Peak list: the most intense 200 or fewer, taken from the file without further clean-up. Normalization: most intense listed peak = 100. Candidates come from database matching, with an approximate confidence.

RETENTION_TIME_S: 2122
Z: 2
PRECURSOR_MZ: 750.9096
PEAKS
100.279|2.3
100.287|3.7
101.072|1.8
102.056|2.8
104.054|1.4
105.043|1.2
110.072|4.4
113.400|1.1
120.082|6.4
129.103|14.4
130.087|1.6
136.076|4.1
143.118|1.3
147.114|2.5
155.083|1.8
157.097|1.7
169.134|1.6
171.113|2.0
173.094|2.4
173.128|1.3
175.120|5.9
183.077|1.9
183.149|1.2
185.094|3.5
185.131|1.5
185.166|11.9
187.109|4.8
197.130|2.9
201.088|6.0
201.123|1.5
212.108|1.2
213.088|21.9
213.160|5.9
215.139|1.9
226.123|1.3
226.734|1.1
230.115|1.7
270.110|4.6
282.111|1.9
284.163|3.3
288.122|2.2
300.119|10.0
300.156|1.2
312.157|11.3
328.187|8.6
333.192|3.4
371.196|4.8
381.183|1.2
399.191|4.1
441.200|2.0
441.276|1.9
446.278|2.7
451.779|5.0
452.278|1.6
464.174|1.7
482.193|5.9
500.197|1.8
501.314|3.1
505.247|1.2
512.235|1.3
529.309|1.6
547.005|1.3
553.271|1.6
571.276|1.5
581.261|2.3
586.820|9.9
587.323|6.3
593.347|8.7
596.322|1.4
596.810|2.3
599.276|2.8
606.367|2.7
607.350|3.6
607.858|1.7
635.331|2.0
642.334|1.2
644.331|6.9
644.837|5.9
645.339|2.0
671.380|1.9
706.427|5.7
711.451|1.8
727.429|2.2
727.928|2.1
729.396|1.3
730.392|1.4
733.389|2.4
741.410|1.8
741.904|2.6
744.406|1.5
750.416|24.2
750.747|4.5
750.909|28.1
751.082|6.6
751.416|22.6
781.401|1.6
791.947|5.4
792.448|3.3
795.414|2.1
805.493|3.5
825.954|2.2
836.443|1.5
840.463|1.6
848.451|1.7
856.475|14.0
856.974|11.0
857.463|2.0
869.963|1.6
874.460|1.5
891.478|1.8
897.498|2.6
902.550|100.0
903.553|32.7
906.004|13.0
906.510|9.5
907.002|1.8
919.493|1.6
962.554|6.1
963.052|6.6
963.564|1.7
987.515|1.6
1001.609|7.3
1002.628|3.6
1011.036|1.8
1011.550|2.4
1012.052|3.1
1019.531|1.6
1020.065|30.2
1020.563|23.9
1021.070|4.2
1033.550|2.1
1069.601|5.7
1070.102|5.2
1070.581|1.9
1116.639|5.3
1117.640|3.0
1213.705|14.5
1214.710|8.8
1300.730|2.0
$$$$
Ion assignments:
y1 +R	175.120
y3 +SA	333.192
y4 +I	446.278
y5 +F	593.347
y6 +I	706.427
y7 +V	805.493
y8 +P	902.550
y8++	451.779
y9 +V	1001.609
y9++	501.314
y10 +N(deam)	1116.639
y11 +P	1213.705
y11++	607.350
y12 +S	1300.730
b2 +EA	201.088
b3 +S	288.122
b5 +PN(deam)	500.197
b6 +V	599.276
b2-H2O	183.077
b3-H2O	270.110
b5-H2O	482.193
b6-H2O	581.261
a1	102.056
a2	173.094
a6	571.276
parent-H2O++	741.904
parent++	750.909
internal SP-CO	157.097
internal VP-CO	169.134
internal IS-CO	173.128
internal SP	185.094
internal VI-CO	185.166
internal VP	197.130
internal IS	201.123
internal PN(deam)	213.088
internal VI	213.160
internal SPN(deam)-H2O	282.111
internal SPN(deam)	300.119
internal PN(deam)V	312.157
internal SPN(deam)V	399.191
imm F	120.082
y8++ M+1	452.278
parent++ M+1	751.416
y8 M+1	903.553
y10 M+1	1117.640
y11 M+1	1214.710
Candidate: EASPN(deam)VPVIFISAR - near certain, 99%
PTMs: deamidation on N5
Chemical formula: C68H109N17O21
Monoisotopic mass: 1499.7984 Da
Precursor mass error: +4.2 ppm
Share of listed intensity explained: 52%
Backbone bonds with an ion: 11 of 13
Protein: Stage 0 sporulation protein A homolog (SAMN02745219_00541, A0A1M6C007)

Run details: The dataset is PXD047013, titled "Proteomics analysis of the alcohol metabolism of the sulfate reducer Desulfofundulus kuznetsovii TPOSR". The sample was prepared from Desulfofundulus sp. TPOSR. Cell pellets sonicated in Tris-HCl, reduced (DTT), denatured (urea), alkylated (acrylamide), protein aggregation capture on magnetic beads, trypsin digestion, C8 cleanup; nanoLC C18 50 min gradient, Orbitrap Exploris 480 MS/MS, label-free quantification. The digesting enzyme was trypsin. Acquisition details: instrument Orbitrap Exploris 480, fragmentation HCD.